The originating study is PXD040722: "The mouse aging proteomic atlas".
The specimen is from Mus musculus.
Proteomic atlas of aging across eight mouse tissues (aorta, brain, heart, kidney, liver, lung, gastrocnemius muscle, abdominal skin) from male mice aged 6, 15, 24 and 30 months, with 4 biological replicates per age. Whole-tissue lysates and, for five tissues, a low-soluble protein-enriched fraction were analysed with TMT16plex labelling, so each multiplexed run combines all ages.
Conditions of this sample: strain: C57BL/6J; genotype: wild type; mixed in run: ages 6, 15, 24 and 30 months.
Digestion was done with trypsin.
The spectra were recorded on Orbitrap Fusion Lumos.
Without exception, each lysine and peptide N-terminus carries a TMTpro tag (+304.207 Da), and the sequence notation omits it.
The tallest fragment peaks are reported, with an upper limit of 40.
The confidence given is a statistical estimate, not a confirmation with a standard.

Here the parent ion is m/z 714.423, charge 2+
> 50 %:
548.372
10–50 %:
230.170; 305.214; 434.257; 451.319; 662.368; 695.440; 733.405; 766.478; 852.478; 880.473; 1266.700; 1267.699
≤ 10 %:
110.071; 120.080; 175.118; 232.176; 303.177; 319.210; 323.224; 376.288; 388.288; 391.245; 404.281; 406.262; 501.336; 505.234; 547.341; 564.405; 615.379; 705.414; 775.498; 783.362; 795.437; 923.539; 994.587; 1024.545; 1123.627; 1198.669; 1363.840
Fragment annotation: y1 +K at 451.319, y2 +P at 548.372, y3 +F at 695.440, y4 +A at 766.478, y6 +LD at 994.587, b1 +E at 434.257, b2 +L at 547.341, b3 +D at 662.368, b4 +A at 733.405, b5 +F at 880.473, a1 at 406.262, a5 at 852.478, precursor-H2O++ at 705.414, imm(F) at 120.080, intact tag at 305.214
Proposed peptide: ELDAFPK
Match confidence: 99%
Mods: only the fixed ones
Formula: C54[13C]14H108N10[15N]4O18
Calculated monoisotopic mass: 1426.8317 Da
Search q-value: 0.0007
Protein match: Endoplasmic reticulum-Golgi intermediate compartment protein 2 (Ergic2, Q9CR89)
Residues: 15-21
Protein's organism: Mus musculus
Measured neutral mass: 1426.831 Da
Residues the ladder does not order: none